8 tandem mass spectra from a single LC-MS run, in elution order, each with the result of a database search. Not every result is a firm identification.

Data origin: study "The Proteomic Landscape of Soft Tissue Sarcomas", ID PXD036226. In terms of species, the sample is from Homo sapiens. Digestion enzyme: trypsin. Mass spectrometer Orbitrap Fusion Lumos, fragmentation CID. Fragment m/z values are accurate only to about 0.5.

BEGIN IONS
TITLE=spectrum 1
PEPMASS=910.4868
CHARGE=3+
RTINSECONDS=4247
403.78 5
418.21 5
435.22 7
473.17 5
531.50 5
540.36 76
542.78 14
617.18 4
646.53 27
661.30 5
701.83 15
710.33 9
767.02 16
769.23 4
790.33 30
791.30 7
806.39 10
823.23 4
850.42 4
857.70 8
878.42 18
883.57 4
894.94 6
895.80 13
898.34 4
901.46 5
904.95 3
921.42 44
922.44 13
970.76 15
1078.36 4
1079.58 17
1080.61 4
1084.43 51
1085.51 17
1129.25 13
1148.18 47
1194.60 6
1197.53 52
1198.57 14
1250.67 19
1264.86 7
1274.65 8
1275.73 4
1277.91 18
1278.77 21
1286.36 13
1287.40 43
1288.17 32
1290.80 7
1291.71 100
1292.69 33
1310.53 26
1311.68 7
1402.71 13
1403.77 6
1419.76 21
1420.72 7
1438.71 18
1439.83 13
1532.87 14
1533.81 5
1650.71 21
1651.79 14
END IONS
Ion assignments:
1291.71,y_9
1197.53,b_9
1084.43,b_8
1148.18,b_17(2+)
921.42,b_7
1292.69,y_9 M+1
790.33,b_6
646.53,y_9(2+)
1310.53,b_10
1419.76,y_10
1438.71,b_11
1085.51,b_8 M+1
767.02,y_11(2+)
701.83,y_10-NH3(2+) or y_10-H2O(2+)
970.76,y_14(2+)
1532.87,y_11
1198.57,b_9 M+1
542.78,b_8(2+)
922.44,b_7 M+1
1402.71,y_10-NH3
1129.25,y_17(2+)
1439.83,b_11 M+1
710.33,y_10(2+)
1274.65,y_9-NH3
435.22,y_3
1311.68,b_10 M+1
791.30,b_6 M+1
1194.60,y_8
1403.77,y_10-NH3 M+1
473.17,b_3
418.21,y_3-NH3
661.30,b_5
1533.81,y_11 M+1
1275.73,y_9-NH3 M+1
904.95,y_13(2+)
Ranking: {"(tmt)-GGETSEMYLIQPD(me)SSVK(tmt)PYR": 0.35, "(tmt)-GGETSEMYLIQPDSSVK(tmt)PYR(me)": 0.20, "another sequence or form": 0.45}
Same sequence; the site is what is uncertain.

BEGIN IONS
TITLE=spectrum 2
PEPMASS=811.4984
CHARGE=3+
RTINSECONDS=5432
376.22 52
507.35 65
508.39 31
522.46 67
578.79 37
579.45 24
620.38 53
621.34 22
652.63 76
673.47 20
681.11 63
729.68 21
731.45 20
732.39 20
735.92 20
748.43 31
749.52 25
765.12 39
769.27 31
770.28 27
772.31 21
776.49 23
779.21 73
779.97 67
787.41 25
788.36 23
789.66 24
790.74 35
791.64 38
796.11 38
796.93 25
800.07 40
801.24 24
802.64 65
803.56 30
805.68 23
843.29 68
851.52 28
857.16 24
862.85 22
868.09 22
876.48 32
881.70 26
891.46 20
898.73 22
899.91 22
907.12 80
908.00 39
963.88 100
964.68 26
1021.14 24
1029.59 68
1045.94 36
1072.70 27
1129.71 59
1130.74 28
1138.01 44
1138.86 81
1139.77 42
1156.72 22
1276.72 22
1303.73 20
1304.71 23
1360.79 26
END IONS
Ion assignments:
963.88,b_13(2+)
907.12,b_12(2+)
652.63,b_7(2+)
779.21,b_10(2+)
843.29,b_11(2+)
1029.59,b_14(2+)
522.46,b_5(2+)
507.35,y_2
681.11,b_8(2+)
1129.71,y_8
620.38,y_3
376.22,y_1
578.79,b_6(2+)
1045.94,y_14(2+)
876.48,y_5
748.43,y_4
1130.74,y_8 M+1
1072.70,y_7
1360.79,b_8
805.68,precursor-H2O(3+)
1156.72,b_6
1276.72,y_9
621.34,y_3 M+1
729.68,b_9(2+)
1303.73,b_7
731.45,y_4-NH3
Ranking: {"(tmt)-IAK(tmt)E(me)EIFGPVQQIMK(tmt)": 0.45, "(tmt)-IAK(tmt)EE(me)IFGPVQQIMK(tmt)": 0.45}
Same sequence; the site is what is uncertain.

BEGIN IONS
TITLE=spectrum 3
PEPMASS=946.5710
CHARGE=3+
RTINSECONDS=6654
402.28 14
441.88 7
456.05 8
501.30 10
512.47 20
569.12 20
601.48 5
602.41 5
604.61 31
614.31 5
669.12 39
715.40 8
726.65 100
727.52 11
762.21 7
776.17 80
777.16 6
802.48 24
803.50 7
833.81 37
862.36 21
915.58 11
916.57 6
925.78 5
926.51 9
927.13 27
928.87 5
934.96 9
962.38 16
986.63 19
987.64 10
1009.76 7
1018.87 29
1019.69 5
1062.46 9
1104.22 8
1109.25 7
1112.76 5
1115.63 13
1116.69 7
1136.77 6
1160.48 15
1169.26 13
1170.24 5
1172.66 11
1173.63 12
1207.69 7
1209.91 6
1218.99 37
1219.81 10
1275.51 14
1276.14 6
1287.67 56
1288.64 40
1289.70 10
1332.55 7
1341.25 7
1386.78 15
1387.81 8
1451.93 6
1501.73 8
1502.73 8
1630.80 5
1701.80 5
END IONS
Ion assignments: -
Ranking: unknown

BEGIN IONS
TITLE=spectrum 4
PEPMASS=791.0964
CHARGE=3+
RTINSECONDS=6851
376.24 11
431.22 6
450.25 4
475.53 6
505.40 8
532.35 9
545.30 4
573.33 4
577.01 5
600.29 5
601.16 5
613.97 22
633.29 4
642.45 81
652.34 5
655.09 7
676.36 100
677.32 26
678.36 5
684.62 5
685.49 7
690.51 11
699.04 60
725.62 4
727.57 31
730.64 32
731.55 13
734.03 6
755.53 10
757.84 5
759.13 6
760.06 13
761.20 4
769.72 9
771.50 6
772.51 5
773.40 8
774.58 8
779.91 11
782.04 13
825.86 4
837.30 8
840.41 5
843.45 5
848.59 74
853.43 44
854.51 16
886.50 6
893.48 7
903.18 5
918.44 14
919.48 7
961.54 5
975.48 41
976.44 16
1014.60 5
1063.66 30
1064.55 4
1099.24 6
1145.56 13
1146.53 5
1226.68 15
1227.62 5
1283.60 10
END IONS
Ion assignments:
676.36,y_6
642.45,b_9(2+)
848.59,b_13(2+)
699.04,b_10(2+)
853.43,b_5
975.48,y_9
727.57,b_11(2+)
1063.66,b_7 or b_17(2+)
677.32,y_6 M+1
613.97,b_8(2+)
854.51,b_5 M+1
976.44,y_9 M+1
1226.68,b_8
918.44,y_8
760.06,y_14(2+)
1145.56,y_11
376.24,y_3-NH3
1283.60,b_9
532.35,b_7(2+)
919.48,y_8 M+1
1099.24,b_18(2+)
771.50,y_7-H2O
1146.53,y_11 M+1
1227.62,b_8 M+1
961.54,b_15(2+)
573.33,y_11(2+)
633.29,b_9-H2O(2+)
450.25,y_4
Ranking: {"(tmt)-SPYLYPLYGLGELPQ(deam)GFAR": 0.98}
Theoretical neutral mass: 2370.2463 Da; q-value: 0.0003

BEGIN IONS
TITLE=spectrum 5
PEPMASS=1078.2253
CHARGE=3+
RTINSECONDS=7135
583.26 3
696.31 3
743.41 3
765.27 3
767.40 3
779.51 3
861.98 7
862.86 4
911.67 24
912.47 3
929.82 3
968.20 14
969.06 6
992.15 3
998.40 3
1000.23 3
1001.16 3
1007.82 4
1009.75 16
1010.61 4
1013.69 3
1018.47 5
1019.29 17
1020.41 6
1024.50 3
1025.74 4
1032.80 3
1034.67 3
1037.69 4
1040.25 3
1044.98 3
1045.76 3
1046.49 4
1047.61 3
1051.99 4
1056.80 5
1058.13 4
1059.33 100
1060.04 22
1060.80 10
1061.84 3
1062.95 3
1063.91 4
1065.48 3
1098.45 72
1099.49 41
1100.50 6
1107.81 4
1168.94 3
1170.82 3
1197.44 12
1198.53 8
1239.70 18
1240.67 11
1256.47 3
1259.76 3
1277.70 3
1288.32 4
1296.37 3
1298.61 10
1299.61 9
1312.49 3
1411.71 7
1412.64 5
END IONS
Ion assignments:
1059.33,b_18-H2O(2+)
1098.45,y_9
1099.49,y_9 M+1
911.67,b_15(2+)
1239.70,b_9
1009.75,b_17-H2O(2+)
968.20,b_16(2+)
1197.44,y_10
1240.67,b_9 M+1
1298.61,y_11
1299.61,y_11 M+1
1198.53,y_10 M+1
861.98,b_14(2+)
1411.71,y_12
1412.64,y_12 M+1
743.41,b_5
767.40,y_6
Ranking: {"(tmt)-EIAEAYLGYPVTN(deam)AVITVPAYFN(deam)DSQR": 0.60, "(tmt)-EIAEAYLGYPVTN(deam)AVITVPAYFNDSQ(deam)R": 0.20, "another sequence or form": 0.20}
Same sequence; the site is what is uncertain.

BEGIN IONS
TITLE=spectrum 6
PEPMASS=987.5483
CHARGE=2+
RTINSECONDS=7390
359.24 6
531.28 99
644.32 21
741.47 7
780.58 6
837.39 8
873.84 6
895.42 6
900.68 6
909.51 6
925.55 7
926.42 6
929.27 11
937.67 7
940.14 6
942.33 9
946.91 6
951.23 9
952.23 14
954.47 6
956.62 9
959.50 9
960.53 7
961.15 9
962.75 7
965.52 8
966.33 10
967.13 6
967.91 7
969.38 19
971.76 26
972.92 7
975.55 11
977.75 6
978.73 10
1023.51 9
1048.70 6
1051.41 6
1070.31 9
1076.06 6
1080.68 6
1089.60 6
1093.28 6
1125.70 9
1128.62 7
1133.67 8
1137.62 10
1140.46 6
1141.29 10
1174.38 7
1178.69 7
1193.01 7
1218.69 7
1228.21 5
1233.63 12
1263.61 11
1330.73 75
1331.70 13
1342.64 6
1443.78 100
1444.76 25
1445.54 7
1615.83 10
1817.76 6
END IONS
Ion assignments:
1443.78,y_11
531.28,b_3
1330.73,y_10
1444.76,y_11 M+1
644.32,b_4
1331.70,y_10 M+1
1233.63,y_9
1137.62,b_8
1615.83,y_13
978.73,precursor-H2O(2+)
1023.51,y_7
837.39,y_6
741.47,b_5
359.24,b_1
Ranking: {"(tmt)-EGDLPPLWWYIVTR": 0.75, "another sequence or form": 0.25}

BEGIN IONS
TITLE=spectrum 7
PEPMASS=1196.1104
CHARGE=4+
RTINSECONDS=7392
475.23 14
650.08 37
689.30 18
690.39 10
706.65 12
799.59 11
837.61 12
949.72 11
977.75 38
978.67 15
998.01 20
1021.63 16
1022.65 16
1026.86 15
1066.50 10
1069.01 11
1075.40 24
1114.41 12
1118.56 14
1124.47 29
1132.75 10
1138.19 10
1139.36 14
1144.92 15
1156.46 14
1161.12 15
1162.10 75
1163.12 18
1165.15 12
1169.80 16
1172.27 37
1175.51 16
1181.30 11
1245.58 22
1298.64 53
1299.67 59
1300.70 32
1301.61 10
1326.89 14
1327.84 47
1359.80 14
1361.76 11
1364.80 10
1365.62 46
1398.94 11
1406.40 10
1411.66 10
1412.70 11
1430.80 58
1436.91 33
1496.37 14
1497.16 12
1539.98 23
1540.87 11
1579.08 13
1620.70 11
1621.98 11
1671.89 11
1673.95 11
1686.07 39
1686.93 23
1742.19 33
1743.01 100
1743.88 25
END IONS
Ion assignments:
1298.64,y_12
650.08,y_12(2+)
1742.19,b_27(2+)
689.30,y_6
1139.36,y_18(2+)
475.23,y_4
706.65,y_13(2+)
949.72,b_6
1620.70,b_25(2+)
1412.70,y_13 M+1
1411.66,y_13
690.39,y_6 M+1
Ranking: {"(tmt)-LC(cam)YVALDFEQEMATAASSSSLEK(tmt)SYELPDGQVITIGNER at M+1": 0.55, "another sequence or form": 0.45}

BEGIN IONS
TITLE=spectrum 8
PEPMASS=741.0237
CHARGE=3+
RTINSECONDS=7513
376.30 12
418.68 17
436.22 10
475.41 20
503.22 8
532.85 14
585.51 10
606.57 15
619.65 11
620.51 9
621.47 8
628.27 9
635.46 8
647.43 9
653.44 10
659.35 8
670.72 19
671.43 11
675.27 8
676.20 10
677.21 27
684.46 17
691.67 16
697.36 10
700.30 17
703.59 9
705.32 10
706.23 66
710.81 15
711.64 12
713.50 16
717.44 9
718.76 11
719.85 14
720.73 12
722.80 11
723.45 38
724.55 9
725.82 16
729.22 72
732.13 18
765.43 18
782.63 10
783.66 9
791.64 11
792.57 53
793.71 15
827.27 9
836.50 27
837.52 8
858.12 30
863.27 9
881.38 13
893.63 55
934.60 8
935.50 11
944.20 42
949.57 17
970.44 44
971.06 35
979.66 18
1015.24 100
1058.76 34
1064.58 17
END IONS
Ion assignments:
1015.24,b_16(2+)
893.63,b_13(2+)
792.57,b_11(2+)
970.44,b_15-H2O(2+)
944.20,b_14(2+)
1058.76,b_17(2+)
858.12,b_12(2+)
836.50,b_5
475.41,a_2 or b_6(2+)
979.66,b_15(2+)
765.43,b_4
1064.58,b_7
949.57,b_6
881.38,y_9
436.22,y_5
837.52,b_5 M+1
503.22,b_2
Ranking: {"(tmt)-LC(cam)YVALDFENEMATAASS": 0.90}
Theoretical neutral mass: 2220.0282 Da; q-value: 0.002